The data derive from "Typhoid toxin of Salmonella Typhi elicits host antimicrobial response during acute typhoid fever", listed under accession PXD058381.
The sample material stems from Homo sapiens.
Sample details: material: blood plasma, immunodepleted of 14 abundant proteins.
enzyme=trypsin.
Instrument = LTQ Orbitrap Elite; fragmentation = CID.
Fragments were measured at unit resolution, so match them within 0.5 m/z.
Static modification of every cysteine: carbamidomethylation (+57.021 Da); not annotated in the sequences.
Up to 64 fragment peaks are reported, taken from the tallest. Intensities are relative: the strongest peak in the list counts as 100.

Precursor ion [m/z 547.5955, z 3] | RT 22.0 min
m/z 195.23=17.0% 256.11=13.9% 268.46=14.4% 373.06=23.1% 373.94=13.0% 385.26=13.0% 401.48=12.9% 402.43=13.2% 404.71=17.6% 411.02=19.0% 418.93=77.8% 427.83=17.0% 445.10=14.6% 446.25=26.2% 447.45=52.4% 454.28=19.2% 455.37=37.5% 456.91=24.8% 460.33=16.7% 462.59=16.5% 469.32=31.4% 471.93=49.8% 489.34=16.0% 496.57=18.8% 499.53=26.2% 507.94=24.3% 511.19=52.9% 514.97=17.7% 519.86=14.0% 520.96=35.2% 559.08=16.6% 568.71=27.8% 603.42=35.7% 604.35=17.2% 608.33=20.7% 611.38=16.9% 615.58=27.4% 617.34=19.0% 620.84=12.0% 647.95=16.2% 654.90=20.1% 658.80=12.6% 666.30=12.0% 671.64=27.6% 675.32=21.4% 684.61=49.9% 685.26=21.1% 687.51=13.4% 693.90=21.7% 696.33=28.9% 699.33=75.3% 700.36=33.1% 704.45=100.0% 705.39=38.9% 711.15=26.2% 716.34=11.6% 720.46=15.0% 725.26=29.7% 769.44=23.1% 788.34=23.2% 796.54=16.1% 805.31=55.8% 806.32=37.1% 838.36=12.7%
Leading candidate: (fo)-RAPWCHTTNSQVR, probability 55%
Measured neutral mass: 1639.765 Da
Ion assignments: 402.43 (y3), 489.34 (y4), 603.42 (y5), 704.45 (y6), 805.31 (y7), 471.93 (y8 2+), 256.11 (b2), 699.33 (b5), 418.93 (b6 2+), 469.32 (b7 2+), 519.86 (b8 2+), 684.61 (b11 2+), 385.26 (y3-NH3 or b9 3+), 604.35 (y5 isotope), 700.36 (b5 isotope), 705.39 (y6 isotope), 806.32 (y7 isotope)